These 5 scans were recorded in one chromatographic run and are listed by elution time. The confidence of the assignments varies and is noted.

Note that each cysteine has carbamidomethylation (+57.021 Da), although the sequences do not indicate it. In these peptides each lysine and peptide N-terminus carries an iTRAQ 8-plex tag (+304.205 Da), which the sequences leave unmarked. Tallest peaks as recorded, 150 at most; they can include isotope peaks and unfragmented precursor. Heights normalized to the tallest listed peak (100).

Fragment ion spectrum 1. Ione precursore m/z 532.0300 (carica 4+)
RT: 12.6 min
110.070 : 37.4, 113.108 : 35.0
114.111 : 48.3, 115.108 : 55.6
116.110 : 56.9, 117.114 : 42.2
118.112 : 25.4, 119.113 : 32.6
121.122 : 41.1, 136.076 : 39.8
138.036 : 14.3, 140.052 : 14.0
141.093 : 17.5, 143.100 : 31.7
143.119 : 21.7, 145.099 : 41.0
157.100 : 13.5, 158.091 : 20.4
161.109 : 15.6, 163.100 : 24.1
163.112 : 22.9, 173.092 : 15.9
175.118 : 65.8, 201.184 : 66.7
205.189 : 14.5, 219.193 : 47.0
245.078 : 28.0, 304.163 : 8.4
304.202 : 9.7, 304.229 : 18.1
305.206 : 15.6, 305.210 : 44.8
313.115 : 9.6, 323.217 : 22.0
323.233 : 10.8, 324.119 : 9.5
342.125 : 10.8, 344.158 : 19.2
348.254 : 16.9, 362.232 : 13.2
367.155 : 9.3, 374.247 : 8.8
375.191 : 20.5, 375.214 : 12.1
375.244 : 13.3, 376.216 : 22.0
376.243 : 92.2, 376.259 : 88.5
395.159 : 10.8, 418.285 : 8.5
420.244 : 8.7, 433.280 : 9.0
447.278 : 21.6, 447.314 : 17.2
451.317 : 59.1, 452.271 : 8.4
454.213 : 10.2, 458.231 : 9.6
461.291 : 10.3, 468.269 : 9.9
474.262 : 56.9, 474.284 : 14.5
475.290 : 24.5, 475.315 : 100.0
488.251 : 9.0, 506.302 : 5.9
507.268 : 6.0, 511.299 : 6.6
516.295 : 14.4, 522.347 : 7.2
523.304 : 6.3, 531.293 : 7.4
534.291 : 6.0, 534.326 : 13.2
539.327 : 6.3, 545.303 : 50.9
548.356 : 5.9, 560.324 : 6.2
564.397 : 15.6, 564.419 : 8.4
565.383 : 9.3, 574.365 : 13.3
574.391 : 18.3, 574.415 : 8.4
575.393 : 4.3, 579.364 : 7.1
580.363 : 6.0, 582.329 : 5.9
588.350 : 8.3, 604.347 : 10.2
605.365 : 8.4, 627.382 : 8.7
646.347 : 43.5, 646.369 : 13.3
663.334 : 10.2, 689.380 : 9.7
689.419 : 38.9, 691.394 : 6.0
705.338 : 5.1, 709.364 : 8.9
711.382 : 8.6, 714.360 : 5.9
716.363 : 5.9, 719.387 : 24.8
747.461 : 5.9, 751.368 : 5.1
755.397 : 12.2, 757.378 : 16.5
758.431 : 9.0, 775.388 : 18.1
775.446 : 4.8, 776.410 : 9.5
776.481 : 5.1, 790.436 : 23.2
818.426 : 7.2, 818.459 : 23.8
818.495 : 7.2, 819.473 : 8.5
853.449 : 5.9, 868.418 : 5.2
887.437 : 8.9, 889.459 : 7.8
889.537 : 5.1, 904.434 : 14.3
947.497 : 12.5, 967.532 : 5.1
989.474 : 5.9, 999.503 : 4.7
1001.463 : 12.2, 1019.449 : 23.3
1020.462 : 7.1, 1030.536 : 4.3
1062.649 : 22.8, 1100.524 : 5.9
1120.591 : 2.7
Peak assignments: none made
Candidate: no reliable match
Observed mass: 2124.091 Da

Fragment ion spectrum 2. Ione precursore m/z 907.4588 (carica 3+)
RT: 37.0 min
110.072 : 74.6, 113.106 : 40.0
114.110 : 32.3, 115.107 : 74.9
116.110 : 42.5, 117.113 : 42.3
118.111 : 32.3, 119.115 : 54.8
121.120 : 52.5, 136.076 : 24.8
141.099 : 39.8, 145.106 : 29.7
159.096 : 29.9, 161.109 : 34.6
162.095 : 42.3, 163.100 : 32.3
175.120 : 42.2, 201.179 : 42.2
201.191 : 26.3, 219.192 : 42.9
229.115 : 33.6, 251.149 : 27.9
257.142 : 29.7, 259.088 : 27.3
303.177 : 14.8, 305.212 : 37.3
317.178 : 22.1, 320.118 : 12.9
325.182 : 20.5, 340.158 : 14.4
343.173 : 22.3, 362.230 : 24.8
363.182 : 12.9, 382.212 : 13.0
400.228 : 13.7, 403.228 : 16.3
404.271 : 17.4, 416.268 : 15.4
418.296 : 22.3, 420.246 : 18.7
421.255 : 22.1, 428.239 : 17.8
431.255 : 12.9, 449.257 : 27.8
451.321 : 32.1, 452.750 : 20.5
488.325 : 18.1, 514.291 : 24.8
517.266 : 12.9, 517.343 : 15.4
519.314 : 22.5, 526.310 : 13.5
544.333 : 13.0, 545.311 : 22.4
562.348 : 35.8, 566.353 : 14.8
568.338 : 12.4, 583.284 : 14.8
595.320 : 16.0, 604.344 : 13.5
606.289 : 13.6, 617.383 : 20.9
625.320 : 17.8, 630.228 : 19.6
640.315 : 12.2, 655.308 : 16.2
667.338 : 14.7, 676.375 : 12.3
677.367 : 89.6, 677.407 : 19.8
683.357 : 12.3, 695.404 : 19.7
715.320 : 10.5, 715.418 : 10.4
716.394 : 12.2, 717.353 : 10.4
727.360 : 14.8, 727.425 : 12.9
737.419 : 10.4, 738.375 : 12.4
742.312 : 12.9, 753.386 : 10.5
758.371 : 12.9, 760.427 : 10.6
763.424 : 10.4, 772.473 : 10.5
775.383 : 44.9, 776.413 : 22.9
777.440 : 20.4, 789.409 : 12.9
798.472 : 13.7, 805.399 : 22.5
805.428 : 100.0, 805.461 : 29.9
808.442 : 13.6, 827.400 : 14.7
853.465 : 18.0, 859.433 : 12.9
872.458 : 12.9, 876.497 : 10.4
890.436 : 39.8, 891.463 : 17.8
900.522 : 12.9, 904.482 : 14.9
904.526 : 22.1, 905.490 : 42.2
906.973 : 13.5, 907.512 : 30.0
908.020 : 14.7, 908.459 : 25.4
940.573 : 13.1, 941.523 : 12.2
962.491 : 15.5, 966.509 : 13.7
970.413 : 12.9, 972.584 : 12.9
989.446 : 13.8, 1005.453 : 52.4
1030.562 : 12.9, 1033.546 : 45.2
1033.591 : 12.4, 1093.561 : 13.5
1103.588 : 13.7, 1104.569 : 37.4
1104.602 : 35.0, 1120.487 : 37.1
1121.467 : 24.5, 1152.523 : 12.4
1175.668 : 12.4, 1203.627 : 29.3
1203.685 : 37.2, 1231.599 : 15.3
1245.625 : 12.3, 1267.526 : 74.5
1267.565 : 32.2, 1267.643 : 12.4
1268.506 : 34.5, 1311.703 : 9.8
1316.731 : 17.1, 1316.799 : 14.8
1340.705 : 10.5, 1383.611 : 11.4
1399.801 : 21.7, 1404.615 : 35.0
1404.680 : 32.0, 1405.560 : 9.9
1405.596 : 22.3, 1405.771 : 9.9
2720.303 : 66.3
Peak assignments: Imm-H (110.072), reporter ion (113.106), reporter ion (114.110), reporter ion (115.107), reporter ion (116.110), reporter ion (117.113), reporter ion (118.111), reporter ion (119.115), reporter ion (121.120), y(1) (175.120), y(2) (303.177), cleaved tag (305.212), b(1) (362.230), y(3) (416.268), internal-AVIH (421.255), b(2)-H2O (431.255), b(3)-H2O (544.333), y(4) (545.311), b(3) (562.348), b(4) (677.367), y(6)-NH3 (758.371), y(6) (775.383), a(5) (777.440), b(5) (805.428), y(7) (890.436), y(8) (1005.453), b(7) (1033.546), b(8) (1104.569), y(9) (1120.487), y(10) (1267.526), b(10) (1316.731), y(11) (1404.615)
Candidate: GSIDQVEAVIHFDDDTEELQR
P(correct): 99%
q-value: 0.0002
Species: Arachis hypogaea
Observed mass: 2719.355 Da

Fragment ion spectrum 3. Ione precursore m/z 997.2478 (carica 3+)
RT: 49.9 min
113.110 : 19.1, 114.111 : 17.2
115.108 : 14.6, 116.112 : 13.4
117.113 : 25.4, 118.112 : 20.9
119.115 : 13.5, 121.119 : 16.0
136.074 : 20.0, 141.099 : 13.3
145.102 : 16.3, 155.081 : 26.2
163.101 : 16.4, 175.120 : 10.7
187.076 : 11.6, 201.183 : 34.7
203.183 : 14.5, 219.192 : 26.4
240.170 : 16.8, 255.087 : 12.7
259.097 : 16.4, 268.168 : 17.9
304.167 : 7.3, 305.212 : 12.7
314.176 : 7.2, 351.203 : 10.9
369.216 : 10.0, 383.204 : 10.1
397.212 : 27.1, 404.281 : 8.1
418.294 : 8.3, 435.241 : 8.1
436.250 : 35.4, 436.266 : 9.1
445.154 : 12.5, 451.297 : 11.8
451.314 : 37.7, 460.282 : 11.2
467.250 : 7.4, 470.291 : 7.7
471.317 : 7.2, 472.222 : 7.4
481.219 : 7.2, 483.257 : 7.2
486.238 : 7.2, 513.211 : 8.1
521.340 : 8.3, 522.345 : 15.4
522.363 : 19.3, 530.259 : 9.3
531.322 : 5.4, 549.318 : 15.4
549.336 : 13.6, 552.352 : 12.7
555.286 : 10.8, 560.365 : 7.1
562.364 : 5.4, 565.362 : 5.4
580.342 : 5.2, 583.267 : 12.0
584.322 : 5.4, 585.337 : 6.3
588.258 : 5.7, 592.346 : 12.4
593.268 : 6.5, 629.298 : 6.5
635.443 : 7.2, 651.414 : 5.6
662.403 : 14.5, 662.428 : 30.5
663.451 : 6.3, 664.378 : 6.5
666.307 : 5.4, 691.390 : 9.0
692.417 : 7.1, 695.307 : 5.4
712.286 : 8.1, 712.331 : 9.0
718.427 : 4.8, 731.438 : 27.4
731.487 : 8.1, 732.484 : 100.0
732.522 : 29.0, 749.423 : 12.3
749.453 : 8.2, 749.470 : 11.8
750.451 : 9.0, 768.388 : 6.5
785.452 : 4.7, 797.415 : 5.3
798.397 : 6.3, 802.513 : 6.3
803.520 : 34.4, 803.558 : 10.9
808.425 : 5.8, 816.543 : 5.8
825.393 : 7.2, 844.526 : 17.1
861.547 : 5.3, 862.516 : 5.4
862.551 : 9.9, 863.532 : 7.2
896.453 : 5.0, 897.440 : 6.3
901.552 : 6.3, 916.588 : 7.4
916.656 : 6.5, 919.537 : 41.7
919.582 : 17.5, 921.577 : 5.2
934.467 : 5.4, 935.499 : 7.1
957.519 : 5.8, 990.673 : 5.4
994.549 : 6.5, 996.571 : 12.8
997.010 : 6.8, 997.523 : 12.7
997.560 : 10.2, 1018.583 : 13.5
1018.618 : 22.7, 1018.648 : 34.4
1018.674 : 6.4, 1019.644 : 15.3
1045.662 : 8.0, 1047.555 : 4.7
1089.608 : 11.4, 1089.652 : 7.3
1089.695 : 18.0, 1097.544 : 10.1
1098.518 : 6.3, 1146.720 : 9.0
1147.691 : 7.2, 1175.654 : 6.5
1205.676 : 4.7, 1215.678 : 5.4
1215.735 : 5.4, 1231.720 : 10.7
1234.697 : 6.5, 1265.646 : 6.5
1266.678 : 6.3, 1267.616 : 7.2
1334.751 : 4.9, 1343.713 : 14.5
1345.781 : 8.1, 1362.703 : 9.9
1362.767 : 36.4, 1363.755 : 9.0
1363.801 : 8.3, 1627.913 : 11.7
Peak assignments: reporter ion (113.110), reporter ion (114.111), reporter ion (115.108), reporter ion (116.112), reporter ion (117.113), reporter ion (118.112), reporter ion (119.115), reporter ion (121.119), cleaved tag (305.212), b(1) (436.250), internal-EGEE (445.154), y(1) (451.314), a(2) (521.340), y(2) (522.363), b(2)-H2O (531.322), b(2) (549.336), internal-PGIEGE (583.267), y(3) (635.443), b(3) (662.428), b(4)-H2O (731.438), y(4) (732.484), b(4) (749.453), y(5) (803.520), b(5)-H2O (844.526), b(5) (862.551), b(6)-H2O (901.552), b(7) (1018.618), y(7) (1045.662), b(8) (1089.652), y(9) (1231.720), y(10)-NH3 (1343.713), b(11) (1362.767), y(13) (1627.913)
Candidate: MLLSLGVAGSEPGIEGEEIAPLAK
P(correct): 99%
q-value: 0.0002
Observed mass: 2988.722 Da

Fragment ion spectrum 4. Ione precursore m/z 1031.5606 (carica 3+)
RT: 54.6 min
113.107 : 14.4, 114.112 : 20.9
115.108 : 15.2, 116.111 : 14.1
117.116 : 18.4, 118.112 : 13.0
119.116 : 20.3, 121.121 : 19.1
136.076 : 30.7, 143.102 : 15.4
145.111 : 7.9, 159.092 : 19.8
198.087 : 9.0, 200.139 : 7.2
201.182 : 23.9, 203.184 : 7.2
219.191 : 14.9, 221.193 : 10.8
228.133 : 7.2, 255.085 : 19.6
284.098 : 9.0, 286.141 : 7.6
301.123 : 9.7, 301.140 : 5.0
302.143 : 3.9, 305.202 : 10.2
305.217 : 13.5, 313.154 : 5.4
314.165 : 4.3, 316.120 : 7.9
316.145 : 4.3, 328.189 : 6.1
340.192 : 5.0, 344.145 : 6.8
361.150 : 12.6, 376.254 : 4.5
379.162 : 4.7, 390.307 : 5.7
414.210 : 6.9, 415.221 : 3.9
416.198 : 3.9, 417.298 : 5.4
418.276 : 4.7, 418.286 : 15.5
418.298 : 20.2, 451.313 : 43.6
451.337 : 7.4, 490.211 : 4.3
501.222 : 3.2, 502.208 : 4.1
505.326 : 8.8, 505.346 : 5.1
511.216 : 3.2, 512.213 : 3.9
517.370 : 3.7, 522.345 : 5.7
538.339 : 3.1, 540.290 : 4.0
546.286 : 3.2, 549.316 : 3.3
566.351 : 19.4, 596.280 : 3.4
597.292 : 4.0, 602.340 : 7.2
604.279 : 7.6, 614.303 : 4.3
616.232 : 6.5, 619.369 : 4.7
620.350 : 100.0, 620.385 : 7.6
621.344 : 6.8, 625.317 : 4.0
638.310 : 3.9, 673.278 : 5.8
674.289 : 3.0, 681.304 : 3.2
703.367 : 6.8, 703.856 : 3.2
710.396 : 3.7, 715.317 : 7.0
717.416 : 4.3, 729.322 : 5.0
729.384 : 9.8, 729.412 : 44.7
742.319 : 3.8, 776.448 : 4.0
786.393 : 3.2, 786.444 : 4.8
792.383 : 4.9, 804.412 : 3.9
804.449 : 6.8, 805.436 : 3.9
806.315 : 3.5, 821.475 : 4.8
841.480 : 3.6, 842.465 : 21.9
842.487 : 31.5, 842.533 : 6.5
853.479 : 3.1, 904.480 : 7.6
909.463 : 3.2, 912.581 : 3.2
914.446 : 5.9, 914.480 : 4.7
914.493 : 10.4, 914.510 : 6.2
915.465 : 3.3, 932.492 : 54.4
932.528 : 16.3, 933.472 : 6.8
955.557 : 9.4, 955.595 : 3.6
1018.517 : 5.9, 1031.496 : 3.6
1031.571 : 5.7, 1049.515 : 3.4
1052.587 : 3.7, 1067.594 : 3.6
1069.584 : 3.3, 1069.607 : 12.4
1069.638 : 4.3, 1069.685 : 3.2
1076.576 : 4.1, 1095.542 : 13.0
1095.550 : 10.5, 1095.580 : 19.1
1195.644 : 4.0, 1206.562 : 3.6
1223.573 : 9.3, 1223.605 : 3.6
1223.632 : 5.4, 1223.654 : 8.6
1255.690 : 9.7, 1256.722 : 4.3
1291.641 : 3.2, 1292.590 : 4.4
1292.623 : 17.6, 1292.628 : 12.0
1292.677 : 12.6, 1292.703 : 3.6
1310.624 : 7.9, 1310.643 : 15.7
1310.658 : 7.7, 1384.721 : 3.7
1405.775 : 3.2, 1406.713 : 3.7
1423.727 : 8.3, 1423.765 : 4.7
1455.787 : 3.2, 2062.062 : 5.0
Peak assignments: reporter ion (113.107), reporter ion (114.112), reporter ion (115.108), reporter ion (116.111), reporter ion (117.116), reporter ion (118.112), reporter ion (119.116), reporter ion (121.121), Imm-Y (136.076), Imm-W (159.092), internal-NI-CO (200.139), internal-NI (228.133), a(1) (390.307), internal-WNI (414.210), b(1) (418.298), y(1) (451.313), b(2) (505.326), y(2)-NH3 (549.316), y(2) (566.351), b(3)-H2O (602.340), b(3) (620.350), b(4) (717.416), y(3) (729.412), b(5)-H2O (786.444), b(5) (804.449), y(4) (842.487), b(6)-H2O (914.493), b(6)-NH3 (915.465), b(6) (932.492), y(5) (955.557), y(6)-NH3 (1052.587), y(6) (1069.607), b(7) (1095.550), b(8) (1223.632), y(7) (1255.690), b(9)-H2O (1292.628), b(9) (1310.658), y(8) (1384.721), b(10)-NH3 (1406.713), b(10) (1423.727), y(9) (1455.787)
Candidate: LSDPSQYQSIVDAEWNIIYDK
P(correct): 99%
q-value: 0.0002
Observed mass: 3091.660 Da

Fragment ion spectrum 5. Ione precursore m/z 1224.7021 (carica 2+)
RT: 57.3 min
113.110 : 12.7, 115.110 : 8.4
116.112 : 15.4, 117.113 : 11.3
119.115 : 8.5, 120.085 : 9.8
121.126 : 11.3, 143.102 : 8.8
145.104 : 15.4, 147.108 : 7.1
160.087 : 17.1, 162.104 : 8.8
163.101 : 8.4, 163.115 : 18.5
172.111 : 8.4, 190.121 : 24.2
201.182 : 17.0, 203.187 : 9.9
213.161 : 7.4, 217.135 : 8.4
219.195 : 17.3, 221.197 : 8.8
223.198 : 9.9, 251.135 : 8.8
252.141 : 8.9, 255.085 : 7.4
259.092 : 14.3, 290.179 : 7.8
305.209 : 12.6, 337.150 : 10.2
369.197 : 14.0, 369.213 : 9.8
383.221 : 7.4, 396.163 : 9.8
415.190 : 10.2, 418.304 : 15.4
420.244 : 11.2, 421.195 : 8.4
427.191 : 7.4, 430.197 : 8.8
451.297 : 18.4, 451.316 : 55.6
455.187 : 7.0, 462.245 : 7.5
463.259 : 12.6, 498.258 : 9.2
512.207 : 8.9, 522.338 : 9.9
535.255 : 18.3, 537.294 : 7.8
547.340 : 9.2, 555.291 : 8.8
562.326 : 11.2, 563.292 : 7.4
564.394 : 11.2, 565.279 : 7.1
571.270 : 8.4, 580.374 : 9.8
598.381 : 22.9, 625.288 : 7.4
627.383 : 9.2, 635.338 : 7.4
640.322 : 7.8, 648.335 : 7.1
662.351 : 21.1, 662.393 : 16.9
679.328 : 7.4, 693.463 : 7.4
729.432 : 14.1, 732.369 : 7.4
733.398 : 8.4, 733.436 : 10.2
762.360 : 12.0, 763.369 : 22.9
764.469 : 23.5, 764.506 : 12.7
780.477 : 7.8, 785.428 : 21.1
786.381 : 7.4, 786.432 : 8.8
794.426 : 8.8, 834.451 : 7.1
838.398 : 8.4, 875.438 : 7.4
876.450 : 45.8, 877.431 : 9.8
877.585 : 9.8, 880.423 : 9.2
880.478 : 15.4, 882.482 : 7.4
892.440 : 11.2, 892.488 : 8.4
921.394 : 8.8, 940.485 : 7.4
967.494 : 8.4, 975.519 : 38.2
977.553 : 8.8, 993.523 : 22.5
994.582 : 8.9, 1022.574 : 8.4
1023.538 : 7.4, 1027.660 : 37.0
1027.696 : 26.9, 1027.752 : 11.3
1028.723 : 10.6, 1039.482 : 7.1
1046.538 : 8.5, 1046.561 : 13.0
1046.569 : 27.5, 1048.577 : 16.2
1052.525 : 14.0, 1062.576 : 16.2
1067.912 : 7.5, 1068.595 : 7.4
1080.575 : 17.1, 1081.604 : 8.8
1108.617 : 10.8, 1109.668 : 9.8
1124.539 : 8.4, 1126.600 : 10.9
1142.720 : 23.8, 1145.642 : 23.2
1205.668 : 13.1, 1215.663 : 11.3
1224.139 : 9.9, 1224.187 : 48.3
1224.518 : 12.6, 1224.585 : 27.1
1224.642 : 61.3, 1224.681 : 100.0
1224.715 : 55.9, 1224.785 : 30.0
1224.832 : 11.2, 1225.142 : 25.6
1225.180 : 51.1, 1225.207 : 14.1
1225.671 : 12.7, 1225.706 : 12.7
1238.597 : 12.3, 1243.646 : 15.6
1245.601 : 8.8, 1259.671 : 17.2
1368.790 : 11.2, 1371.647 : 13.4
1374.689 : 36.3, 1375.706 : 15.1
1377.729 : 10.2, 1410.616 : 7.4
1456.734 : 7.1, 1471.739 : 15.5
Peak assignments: reporter ion (113.110), reporter ion (115.110), reporter ion (116.112), reporter ion (117.113), reporter ion (119.115), cleaved tag (305.209), b(1) (418.304), y(1) (451.316), b(2) (547.340), b(3) (662.351), b(4) (733.398), y(4) (764.469), b(5) (880.478), b(6) (967.494), b(7)-H2O (1062.576), b(7) (1080.575), p-H2O^2 (1215.663), b(8) (1243.646), y(9) (1368.790)
Candidate: LEDAFSLYEQAIAIEK
P(correct): 90%
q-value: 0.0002
Observed mass: 2447.390 Da

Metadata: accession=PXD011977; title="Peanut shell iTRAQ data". Taxon: Arachis hypogaea. Proteomic identification and quantitation of peanut shells under different treatment conditions. Samples were iTRAQ-labelled, pooled into two multiplexed sets, and each set was separated into high-pH reversed-phase fractions analysed by LC-MS/MS. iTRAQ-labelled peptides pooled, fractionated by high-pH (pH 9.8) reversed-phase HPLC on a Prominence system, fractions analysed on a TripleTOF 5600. Cleaved with trypsin. Measurements were performed with TripleTOF 5600 as the instrument.